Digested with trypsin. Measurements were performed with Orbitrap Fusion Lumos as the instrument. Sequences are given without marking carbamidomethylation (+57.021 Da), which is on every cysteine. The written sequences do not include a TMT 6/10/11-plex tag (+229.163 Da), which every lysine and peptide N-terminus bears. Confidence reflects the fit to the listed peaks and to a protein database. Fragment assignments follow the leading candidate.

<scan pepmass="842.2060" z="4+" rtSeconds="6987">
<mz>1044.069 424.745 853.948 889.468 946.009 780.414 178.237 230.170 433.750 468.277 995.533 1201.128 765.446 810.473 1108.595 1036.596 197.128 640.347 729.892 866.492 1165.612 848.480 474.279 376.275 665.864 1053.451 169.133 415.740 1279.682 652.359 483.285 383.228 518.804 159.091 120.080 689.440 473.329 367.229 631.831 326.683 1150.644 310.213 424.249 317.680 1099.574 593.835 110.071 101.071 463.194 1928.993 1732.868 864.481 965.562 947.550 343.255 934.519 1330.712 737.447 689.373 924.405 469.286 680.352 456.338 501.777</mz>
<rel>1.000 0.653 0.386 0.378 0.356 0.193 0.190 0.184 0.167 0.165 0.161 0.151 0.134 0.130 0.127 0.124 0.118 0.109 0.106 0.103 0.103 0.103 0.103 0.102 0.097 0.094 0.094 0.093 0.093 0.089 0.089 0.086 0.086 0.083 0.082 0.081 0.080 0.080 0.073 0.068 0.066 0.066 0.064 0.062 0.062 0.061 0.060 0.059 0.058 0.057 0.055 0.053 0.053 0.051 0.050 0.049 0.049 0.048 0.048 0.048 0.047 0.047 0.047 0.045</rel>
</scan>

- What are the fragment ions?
  y17++ (1044.07), b6-H2O++ (424.75), y13++ (853.95), y14++ (889.47), y15++ (946.01), y12++ (780.41), whole tag (230.17), b6++ (433.75), b2 (468.28), y16++ (995.53), y20++ (1201.13), b5 (765.45), y18++ (1108.60), b8 (1036.60), PV internal (197.13), b10++ (640.35), y11++ (729.89), b6 (866.49), y19++ (1165.61), b6-H2O (848.48), b7-H2O++ (474.28), y1 (376.28), y10++ (665.86), PV-CO internal (169.13), b10 (1279.68), b4 (652.36), b7++ (483.29), b5++ (383.23), b8++ (518.80), imm(F) (120.08), y4 (689.44), b1 (367.23), b10-NH3++ (631.83), b4++ (326.68), b9 (1150.64), PVL internal (310.21), b4-H2O++ (317.68), y18-H2O++ (1099.57), y8++ (593.84), imm(H) (110.07), imm(Q) (101.07), b7 (965.56), b7-H2O (947.55), y10 (1330.71), a5 (737.45), b11-NH3++ (680.35)

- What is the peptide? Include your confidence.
  HTPSLTVANEPVLAFTQGSPERDALEK, probability 99%

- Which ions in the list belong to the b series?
  b1, b2, b4, b5, b6, b7, b8, b9 and b10.

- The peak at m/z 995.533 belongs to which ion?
  That's y16++ at m/z 995.533, in other words the last 16 residues (VLAFTQGSPERDALEK), charge 2+.

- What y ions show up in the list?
  y1, y4, y8, y10, y11, y12, y13, y14, y15, y16, y17, y18, y19 and y20.